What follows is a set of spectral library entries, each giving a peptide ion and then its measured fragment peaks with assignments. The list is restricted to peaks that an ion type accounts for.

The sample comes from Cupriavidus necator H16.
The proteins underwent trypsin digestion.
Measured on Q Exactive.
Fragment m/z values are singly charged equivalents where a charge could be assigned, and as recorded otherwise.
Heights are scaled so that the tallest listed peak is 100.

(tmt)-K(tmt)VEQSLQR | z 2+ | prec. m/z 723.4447
```
112.088:1% <imm R-NH3>
175.120:7% <y1>
230.172:6% <tag ion>
286.153:1% <y2-NH3>
587.430:2% <b1>
631.354:3% <y5>
714.442:2% <precursor-H2O^2>
815.542:2% <b3>
859.466:2% <y7>
943.602:3% <b4>
1002.638:2% <a5>
1030.634:5% <b5>
1115.726:2% <a6>
1143.719:4% <b6>
1243.780:2% <a7>
1271.776:3% <b7>
1445.890:100% <precursor>
```
Assignment confidence: 99%

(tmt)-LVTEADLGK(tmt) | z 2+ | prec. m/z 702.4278
```
102.056:3% <imm E>
230.172:70% <tag ion>
315.261:12% <a1>
343.256:27% <b1>
376.278:22% <y1>
414.329:3% <a2>
433.299:10% <y2>
442.325:12% <b2>
543.372:5% <b3>
546.384:20% <y3>
643.401:2% <y4-H2O>
661.411:4% <y4>
732.447:8% <y5>
743.451:4% <b5>
858.479:17% <b6>
861.490:3% <y6>
962.539:12% <y7>
971.566:3% <b7>
1061.606:11% <y8>
1403.857:100% <precursor>
```
Assignment confidence: 99%

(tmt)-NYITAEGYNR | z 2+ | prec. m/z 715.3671
```
102.056:8% <imm E>
112.088:12% <imm R-NH3>
136.077:44% <imm Y>
158.094:16% <y1-NH3>
173.093:5% <int. TA>
175.120:49% <y1>
230.171:100% <tag ion>
272.137:16% <y2-NH3>
316.219:10% <a1>
344.216:29% <b1>
479.284:14% <a2>
507.278:26% <b2>
509.249:34% <y4>
592.363:5% <a3>
620.363:20% <b3>
706.367:7% <precursor-H2O^2>
721.412:16% <b4>
774.438:9% <b5-H2O>
792.446:11% <b5>
810.376:22% <y7>
921.490:13% <b6>
923.458:9% <y8>
978.509:16% <b7>
1086.520:16% <y9>
```
Assignment confidence: 99%

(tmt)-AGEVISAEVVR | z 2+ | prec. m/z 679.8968
```
102.056:2% <imm E>
112.088:1% <imm R-NH3>
158.093:3% <y1-NH3>
159.077:1% <int. SA>
175.120:19% <y1>
201.088:1% <int. AE>
230.172:13% <tag ion>
257.162:3% <y2-NH3>
273.214:5% <a1>
274.189:2% <y2>
288.120:2% <int. SAE>
301.209:5% <b1>
356.230:1% <y3-NH3>
358.230:2% <b2>
373.258:6% <y3>
459.279:2% <a3>
487.274:9% <b3>
558.347:1% <a4>
573.338:1% <y5>
586.342:9% <b4>
660.371:2% <y6>
670.892:2% <precursor-H2O^2>
699.426:8% <b5>
768.449:7% <b6-H2O>
773.454:3% <y7>
786.459:7% <b6>
839.486:5% <b7-H2O>
857.495:4% <b7>
872.522:4% <y8>
958.542:1% <a8>
986.538:14% <b8>
1001.565:1% <y9>
1058.587:7% <y10>
1085.606:4% <b9>
1184.672:2% <b10>
1358.789:100% <precursor>
```
Assignment confidence: 99%

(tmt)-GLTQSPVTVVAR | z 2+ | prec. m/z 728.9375
```
112.088:2% <imm R-NH3>
158.093:3% <y1-NH3>
175.120:13% <y1>
229.131:2% <y2-NH3>
230.172:14% <tag ion>
246.157:2% <y2>
259.198:2% <a1>
280.168:5% <int. PVT-H2O>
287.193:7% <b1>
298.178:2% <int. PVT>
328.200:1% <y3-NH3>
345.226:1% <y3>
372.283:4% <a2>
397.247:1% <int. PVTV>
400.278:5% <b2>
473.330:1% <a3>
501.326:3% <b3>
601.390:1% <a4>
629.384:5% <b4>
688.422:2% <a5>
698.407:4% <b5-H2O>
716.416:11% <b5>
741.464:5% <y7>
795.459:1% <b6-H2O>
828.495:3% <y8>
912.539:4% <b7>
939.532:1% <y9-NH3>
956.558:3% <y9>
995.575:5% <b8-H2O>
1013.586:6% <b8>
1057.602:6% <y10>
1094.646:3% <b9-H2O>
1112.656:2% <b9>
1170.688:2% <y11>
1211.726:2% <b10>
1456.874:100% <precursor>
```
Assignment confidence: 99%